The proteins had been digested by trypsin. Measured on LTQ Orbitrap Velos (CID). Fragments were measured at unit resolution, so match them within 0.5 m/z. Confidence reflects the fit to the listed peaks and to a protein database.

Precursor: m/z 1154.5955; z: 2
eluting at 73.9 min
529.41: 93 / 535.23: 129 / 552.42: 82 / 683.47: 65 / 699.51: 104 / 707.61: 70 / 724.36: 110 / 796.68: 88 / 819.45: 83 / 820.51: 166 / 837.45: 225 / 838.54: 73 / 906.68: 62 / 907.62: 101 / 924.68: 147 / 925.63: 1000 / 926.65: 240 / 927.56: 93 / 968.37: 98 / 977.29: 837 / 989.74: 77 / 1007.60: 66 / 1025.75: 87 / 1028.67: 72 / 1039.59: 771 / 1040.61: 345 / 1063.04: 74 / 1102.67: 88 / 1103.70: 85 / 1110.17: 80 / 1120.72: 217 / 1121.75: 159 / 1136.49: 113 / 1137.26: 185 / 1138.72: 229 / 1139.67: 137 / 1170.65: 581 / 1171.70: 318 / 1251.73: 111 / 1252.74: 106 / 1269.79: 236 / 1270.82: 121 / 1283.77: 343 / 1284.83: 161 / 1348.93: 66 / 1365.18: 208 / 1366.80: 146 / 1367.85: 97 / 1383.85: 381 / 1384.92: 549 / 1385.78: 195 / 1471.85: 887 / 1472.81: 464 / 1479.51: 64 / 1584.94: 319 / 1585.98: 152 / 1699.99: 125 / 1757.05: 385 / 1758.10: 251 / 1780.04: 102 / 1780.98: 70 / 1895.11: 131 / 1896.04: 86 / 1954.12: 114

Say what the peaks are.
y5 at 529.41, b6 at 552.42, y7 at 699.51, b8-17 at 707.61, b8 at 724.36, b9-18 at 819.45, b9-17 at 820.51, b9 at 837.45, b9 iso1 at 838.54, b10-18 at 906.68, y9-18 or b10-17 at 907.62, b10 at 924.68, y9 at 925.63, y9 iso1 at 926.65, y19(2+) at 977.29, b11-18 at 1007.60, y10 at 1039.59, y10 iso1 at 1040.61, y22-18(2+) at 1110.17, b12-18 at 1120.72, b12-18 iso1 at 1121.75, b12 at 1138.72, b12 iso1 at 1139.67, y11 at 1170.65, y11 iso1 at 1171.70, b13-18 at 1251.73, b13 at 1269.79, b13 iso1 at 1270.82, y12 at 1283.77, y12 iso1 at 1284.83, b14-17 or y13-18 at 1366.80, b14 at 1383.85, y13 at 1384.92, y13 iso1 at 1385.78, y14 at 1471.85, y14 iso1 at 1472.81, y15 at 1584.94, y15 iso1 at 1585.98, y16 at 1699.99, y17 at 1757.05, y17 iso1 at 1758.10, b18 at 1780.04, b18 iso1 at 1780.98, b19 at 1895.11, b19 iso1 at 1896.04

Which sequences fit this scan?
ALGNPVGDISTLMNPEAVDGIPK
Reliability: high

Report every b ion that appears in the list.
b6, b8, b9, b10, b12, b13, b14, b18 and b19.